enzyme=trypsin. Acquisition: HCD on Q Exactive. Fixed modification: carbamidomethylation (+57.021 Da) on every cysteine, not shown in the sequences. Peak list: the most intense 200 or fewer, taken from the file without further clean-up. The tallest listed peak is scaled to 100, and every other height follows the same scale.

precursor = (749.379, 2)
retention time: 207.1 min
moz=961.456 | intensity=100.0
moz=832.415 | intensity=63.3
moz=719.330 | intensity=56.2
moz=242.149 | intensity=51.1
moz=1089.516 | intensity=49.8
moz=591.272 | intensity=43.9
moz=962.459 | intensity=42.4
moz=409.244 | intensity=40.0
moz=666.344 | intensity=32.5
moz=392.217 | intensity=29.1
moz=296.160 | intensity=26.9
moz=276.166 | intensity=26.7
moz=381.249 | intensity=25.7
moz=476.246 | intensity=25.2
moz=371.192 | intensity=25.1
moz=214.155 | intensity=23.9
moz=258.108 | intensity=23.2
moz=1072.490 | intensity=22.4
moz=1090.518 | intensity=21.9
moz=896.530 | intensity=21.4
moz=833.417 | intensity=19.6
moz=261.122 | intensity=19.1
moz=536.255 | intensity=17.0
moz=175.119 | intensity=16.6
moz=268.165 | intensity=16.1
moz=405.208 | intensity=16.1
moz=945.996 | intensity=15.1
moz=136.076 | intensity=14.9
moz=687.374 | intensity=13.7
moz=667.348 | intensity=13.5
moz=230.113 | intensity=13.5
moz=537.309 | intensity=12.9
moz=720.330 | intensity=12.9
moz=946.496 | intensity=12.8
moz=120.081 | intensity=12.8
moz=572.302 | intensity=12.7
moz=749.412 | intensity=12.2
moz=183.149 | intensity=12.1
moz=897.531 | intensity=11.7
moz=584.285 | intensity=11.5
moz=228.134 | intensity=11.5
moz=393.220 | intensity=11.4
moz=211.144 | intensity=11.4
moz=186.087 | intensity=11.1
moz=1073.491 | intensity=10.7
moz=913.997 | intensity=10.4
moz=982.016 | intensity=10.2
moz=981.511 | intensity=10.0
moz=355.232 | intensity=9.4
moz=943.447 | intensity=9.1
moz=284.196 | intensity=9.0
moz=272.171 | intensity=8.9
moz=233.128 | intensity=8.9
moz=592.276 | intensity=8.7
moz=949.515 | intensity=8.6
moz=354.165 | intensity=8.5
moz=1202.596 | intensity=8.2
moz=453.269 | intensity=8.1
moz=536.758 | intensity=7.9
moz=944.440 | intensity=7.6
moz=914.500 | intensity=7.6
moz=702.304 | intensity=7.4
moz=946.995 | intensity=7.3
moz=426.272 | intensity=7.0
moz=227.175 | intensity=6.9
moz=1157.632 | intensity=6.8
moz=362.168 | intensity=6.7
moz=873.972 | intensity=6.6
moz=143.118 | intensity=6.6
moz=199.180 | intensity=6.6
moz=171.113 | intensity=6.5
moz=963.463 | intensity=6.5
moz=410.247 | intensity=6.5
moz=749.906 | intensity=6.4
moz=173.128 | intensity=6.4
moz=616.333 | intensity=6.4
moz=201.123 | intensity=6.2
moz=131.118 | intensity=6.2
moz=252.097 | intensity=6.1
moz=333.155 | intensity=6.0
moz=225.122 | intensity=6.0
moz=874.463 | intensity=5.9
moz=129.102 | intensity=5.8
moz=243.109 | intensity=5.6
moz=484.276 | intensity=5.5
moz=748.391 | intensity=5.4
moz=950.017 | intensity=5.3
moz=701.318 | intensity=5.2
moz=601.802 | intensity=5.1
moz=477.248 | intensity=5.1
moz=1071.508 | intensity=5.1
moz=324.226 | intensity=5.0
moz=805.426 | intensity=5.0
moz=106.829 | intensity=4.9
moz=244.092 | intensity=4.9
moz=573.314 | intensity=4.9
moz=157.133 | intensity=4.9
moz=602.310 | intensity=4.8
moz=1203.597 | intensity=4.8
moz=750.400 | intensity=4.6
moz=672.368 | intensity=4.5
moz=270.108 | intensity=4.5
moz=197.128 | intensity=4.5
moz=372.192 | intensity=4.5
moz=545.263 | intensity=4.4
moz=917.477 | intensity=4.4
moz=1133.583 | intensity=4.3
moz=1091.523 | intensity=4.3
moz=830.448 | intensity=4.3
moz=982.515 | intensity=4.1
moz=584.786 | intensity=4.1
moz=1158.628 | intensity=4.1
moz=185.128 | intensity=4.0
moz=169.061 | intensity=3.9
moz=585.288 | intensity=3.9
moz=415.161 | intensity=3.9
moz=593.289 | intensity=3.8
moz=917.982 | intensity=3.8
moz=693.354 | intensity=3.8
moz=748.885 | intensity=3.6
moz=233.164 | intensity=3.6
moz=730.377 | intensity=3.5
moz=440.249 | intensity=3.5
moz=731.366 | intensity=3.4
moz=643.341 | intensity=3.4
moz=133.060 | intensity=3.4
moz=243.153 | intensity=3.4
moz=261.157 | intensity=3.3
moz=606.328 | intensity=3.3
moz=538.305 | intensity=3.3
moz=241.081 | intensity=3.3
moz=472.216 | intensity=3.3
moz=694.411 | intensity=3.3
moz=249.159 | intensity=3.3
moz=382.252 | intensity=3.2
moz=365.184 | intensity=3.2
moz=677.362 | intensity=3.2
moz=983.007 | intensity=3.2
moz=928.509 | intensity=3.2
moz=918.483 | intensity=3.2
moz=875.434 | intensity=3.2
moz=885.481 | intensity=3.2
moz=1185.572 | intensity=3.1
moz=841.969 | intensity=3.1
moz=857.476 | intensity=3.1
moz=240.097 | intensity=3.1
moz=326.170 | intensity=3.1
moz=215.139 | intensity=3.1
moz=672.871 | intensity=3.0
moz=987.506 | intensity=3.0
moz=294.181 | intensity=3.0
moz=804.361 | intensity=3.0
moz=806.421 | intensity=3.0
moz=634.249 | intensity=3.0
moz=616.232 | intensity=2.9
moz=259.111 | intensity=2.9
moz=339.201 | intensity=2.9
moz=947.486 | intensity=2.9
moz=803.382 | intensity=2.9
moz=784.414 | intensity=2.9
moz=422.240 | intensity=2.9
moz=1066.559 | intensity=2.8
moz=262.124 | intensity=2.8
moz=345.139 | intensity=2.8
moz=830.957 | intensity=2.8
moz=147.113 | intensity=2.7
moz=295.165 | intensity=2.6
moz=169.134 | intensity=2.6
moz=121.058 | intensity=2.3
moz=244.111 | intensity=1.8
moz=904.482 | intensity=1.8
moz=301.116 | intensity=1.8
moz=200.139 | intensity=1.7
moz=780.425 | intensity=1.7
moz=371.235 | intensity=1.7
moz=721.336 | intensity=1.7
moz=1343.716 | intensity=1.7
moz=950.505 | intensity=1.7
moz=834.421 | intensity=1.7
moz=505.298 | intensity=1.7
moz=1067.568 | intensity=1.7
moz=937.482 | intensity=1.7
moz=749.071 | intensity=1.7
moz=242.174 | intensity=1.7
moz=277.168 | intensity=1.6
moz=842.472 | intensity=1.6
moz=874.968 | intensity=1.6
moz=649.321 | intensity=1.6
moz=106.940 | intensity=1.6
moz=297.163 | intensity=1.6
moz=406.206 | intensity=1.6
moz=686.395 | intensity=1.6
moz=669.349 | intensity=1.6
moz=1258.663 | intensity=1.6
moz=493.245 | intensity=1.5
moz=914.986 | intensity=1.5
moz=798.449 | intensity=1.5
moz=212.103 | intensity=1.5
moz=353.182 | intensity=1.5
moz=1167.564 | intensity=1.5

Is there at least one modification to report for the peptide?
Yes (cyclisation to pyroglutamate on the N-terminus).

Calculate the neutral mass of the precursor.
Subtract 1.00728 from the m/z and multiply the result by 2: 1496.743 Da.

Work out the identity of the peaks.
m/z 157.133: int AI-CO
m/z 175.119: y1
m/z 185.128: int AI
m/z 199.180: int IL-CO
m/z 214.155: int LQ-CO
m/z 227.175: int IL
m/z 230.113: int QE-CO
m/z 240.097: int QE-H2O
m/z 242.149: int LQ
m/z 243.153: int LQ iso1
m/z 244.092: int QD
m/z 258.108: int QE
m/z 259.111: int QE iso1
m/z 268.165: a3
m/z 276.166: y2
m/z 277.168: y2 iso1
m/z 296.160: b3
m/z 297.163: b3 iso1
m/z 353.182: int LQE-H2O
m/z 355.232: int ILQ
m/z 371.192: int LQE
m/z 372.192: int LQE iso1
m/z 381.249: a4
m/z 382.252: a4 iso1
m/z 392.217: b4-NH3
m/z 393.220: b4-NH3 iso1
m/z 405.208: y3
m/z 409.244: b4
m/z 410.247: b4 iso1
m/z 426.272: int AILQ
m/z 476.246: y4
m/z 477.248: y4 iso1
m/z 484.276: int ILQE
m/z 536.255: y9-H2O^2+
m/z 536.758: y9-H2O^2+ iso1
m/z 545.263: y9^2+
m/z 591.272: y5
m/z 592.276: y5 iso1
m/z 593.289: y10-NH3^2+
m/z 601.802: y10^2+
m/z 649.321: b6-NH3
m/z 666.344: b6
m/z 667.348: b6 iso1
m/z 701.318: y6-H2O
m/z 702.304: y6-NH3
m/z 719.330: y6
m/z 720.330: y6 iso1
m/z 721.336: y6 iso2
m/z 832.415: y7
m/z 833.417: y7 iso1
m/z 834.421: y7 iso2
m/z 943.447: y8-H2O
m/z 961.456: y8
m/z 962.459: y8 iso1
m/z 963.463: y8 iso2
m/z 1071.508: y9-H2O
m/z 1072.490: y9-NH3
m/z 1073.491: y9-NH3 iso1
m/z 1089.516: y9
m/z 1090.518: y9 iso1
m/z 1091.523: y9 iso2
m/z 1185.572: y10-NH3
m/z 1202.596: y10
m/z 1203.597: y10 iso1

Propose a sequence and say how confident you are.
[Gln->pyro-Glu]-QAILQELQDAETR
Estimated probability: 0.98
Lower-ranked matches: -

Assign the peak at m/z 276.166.
m/z 276.166 = y2; the last 2 residues (TR), charge 1+.

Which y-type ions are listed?
y1, y2, y3, y4, y5, y6, y7, y8, y9 and y10.

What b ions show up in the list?
b3, b4 and b6.